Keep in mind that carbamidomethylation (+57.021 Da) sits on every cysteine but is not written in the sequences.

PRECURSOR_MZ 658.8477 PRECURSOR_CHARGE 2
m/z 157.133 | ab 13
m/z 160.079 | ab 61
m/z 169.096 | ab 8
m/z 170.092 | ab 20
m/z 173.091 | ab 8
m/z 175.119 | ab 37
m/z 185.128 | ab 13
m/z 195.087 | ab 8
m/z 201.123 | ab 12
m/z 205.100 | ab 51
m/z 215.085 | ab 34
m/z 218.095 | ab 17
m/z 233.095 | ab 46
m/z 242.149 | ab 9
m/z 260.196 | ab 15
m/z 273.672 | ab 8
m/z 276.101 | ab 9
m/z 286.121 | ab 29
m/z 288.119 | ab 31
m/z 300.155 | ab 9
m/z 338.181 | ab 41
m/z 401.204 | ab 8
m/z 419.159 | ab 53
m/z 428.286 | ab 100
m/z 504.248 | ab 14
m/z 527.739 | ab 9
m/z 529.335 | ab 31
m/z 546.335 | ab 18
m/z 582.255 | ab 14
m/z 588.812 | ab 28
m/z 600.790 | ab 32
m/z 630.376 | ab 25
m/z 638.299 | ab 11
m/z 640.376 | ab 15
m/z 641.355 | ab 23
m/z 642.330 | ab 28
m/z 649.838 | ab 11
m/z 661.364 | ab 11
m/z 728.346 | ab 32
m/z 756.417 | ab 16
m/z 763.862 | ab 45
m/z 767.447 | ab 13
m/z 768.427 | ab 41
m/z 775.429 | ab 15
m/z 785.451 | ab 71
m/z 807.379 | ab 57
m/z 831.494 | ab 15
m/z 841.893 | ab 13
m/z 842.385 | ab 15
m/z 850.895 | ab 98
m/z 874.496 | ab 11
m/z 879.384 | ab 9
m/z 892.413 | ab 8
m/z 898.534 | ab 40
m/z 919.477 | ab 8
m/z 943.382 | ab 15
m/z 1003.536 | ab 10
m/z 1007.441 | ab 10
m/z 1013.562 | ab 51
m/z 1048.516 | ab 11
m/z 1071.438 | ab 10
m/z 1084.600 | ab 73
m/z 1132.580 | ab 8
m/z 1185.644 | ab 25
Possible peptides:
1. MTADIQQTPAIK: near certain, 99%
Modifications: none | Precursor error: +0.2 ppm | Intensity explained: 48% | Backbone bonds with an ion: 8 of 11 | Precursor neutral mass: 1315.681 Da
Marked peaks:
m/z 157.133 | ab 13 | label int AI-CO
m/z 160.079 | ab 61 | label ?
m/z 169.096 | ab 8 | label int PA
m/z 170.092 | ab 20 | label ?
m/z 173.091 | ab 8 | label int TA
m/z 175.119 | ab 37 | label ?
m/z 185.128 | ab 13 | label int AI
m/z 195.087 | ab 8 | label ?
m/z 201.123 | ab 12 | label ?
m/z 205.100 | ab 51 | label a2
m/z 215.085 | ab 34 | label b2-H2O
m/z 218.095 | ab 17 | label ?
m/z 233.095 | ab 46 | label b2
m/z 242.149 | ab 9 | label int IQ
m/z 260.196 | ab 15 | label y2
m/z 273.672 | ab 8 | label ?
m/z 276.101 | ab 9 | label ?
m/z 286.121 | ab 29 | label b3-H2O
m/z 288.119 | ab 31 | label int TAD
m/z 300.155 | ab 9 | label int ADI
m/z 338.181 | ab 41 | label ?
m/z 401.204 | ab 8 | label int TADI
m/z 419.159 | ab 53 | label b4
m/z 428.286 | ab 100 | label y4
m/z 504.248 | ab 14 | label ?
m/z 527.739 | ab 9 | label ?
m/z 529.335 | ab 31 | label y5
m/z 546.335 | ab 18 | label ?
m/z 582.255 | ab 14 | label ?
m/z 588.812 | ab 28 | label ?
m/z 600.790 | ab 32 | label ?
m/z 630.376 | ab 25 | label ?
m/z 638.299 | ab 11 | label ?
m/z 640.376 | ab 15 | label ?
m/z 641.355 | ab 23 | label ?
m/z 642.330 | ab 28 | label ?
m/z 649.838 | ab 11 | label prec-H2O++
m/z 661.364 | ab 11 | label ?
m/z 728.346 | ab 32 | label ?
m/z 756.417 | ab 16 | label ?
m/z 763.862 | ab 45 | label ?
m/z 767.447 | ab 13 | label y7-H2O
m/z 768.427 | ab 41 | label y7-NH3
m/z 775.429 | ab 15 | label ?
m/z 785.451 | ab 71 | label y7
m/z 807.379 | ab 57 | label ?
m/z 831.494 | ab 15 | label ?
m/z 841.893 | ab 13 | label ?
m/z 842.385 | ab 15 | label ?
m/z 850.895 | ab 98 | label ?
m/z 874.496 | ab 11 | label ?
m/z 879.384 | ab 9 | label ?
m/z 892.413 | ab 8 | label ?
m/z 898.534 | ab 40 | label y8
m/z 919.477 | ab 8 | label ?
m/z 943.382 | ab 15 | label ?
m/z 1003.536 | ab 10 | label ?
m/z 1007.441 | ab 10 | label ?
m/z 1013.562 | ab 51 | label y9
m/z 1048.516 | ab 11 | label ?
m/z 1071.438 | ab 10 | label ?
m/z 1084.600 | ab 73 | label y10
m/z 1132.580 | ab 8 | label ?
m/z 1185.644 | ab 25 | label y11

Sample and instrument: Organism of origin: Nicotiana benthamiana. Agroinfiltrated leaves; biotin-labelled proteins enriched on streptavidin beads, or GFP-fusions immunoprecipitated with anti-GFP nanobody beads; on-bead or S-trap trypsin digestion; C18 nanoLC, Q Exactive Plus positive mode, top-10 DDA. Proteins were subjected to digestion with trypsin. Fragmented by HCD.